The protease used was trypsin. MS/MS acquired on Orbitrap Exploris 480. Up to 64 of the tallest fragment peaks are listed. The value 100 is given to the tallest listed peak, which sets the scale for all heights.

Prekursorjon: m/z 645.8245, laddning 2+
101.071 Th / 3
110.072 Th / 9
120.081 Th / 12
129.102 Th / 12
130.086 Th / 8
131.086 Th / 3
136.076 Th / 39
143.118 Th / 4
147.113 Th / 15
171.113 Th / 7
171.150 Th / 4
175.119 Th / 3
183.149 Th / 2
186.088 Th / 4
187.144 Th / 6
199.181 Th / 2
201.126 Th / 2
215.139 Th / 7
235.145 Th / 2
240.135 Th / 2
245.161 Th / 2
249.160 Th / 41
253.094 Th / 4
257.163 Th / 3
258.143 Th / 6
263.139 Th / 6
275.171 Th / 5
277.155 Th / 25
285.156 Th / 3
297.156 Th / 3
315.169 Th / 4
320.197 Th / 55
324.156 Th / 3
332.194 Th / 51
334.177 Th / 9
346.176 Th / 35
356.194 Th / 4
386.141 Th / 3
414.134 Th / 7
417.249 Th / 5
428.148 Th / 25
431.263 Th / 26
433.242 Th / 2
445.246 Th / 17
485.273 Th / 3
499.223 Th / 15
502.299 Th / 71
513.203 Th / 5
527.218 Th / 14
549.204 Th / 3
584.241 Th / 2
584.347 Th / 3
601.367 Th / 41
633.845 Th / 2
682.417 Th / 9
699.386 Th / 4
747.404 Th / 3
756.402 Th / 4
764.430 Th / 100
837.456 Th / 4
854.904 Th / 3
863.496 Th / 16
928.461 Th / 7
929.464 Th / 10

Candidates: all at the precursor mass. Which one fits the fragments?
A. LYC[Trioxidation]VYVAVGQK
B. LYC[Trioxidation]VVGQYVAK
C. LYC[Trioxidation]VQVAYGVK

A
b and y ions with a match: 11 for A, 6 for B and 6 for C.

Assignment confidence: 90%
Marked peaks:
  764.430 y7+
  502.299 y5+
  332.194 y3+
  249.160 a2+
  601.367 y6+
  136.076 immonium Y
  431.263 y4+
  277.155 b2+
  428.148 b3+
  863.496 y8+
  499.223 a4+
  147.113 y1+
  527.218 b4+
  129.102 y1-H2O+
  334.177 int. YVA
  130.086 y1-NH3+
  414.134 int. YC[Trioxidation]V
  171.113 int. VA
  263.139 int. VY
  258.143 y2-NH3+
  275.171 y2+
  513.203 int. C[Trioxidation]VYV
  186.088 int. GQ
  315.169 y3-NH3+
  356.194 int. AVGQ
  143.118 int. VA-CO
  285.156 int. VGQ
  747.404 y7-NH3+
  101.071 immonium Q
  257.163 y2-H2O+
  584.347 y6-NH3+
  485.273 y5-NH3+
  235.145 int. VY-CO
  433.242 int. VYVA